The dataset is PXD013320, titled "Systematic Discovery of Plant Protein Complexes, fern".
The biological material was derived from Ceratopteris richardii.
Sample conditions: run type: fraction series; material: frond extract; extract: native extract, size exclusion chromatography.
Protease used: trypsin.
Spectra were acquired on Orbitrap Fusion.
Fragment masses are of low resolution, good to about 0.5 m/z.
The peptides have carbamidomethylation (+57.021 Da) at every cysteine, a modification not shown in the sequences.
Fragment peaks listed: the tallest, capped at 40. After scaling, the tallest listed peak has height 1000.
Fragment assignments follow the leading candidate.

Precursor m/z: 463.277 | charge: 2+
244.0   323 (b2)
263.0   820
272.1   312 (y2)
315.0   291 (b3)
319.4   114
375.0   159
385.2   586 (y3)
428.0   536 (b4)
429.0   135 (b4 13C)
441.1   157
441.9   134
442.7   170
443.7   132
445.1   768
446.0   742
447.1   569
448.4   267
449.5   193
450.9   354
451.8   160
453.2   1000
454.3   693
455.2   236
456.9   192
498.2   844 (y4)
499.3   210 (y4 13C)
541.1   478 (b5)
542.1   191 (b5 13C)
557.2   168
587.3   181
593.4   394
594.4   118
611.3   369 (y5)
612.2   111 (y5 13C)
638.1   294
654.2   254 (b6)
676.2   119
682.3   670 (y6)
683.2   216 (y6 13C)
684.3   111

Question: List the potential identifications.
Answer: DQALLLPR - very high

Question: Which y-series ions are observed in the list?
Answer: y2, y3, y4, y5 and y6.

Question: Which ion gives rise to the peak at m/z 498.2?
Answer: The peak at m/z 498.2 belongs to y4, i.e. the last 4 residues (LLPR), charge 1+.

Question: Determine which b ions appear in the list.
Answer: b2, b3, b4, b5 and b6.

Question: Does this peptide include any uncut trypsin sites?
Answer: No missed sites.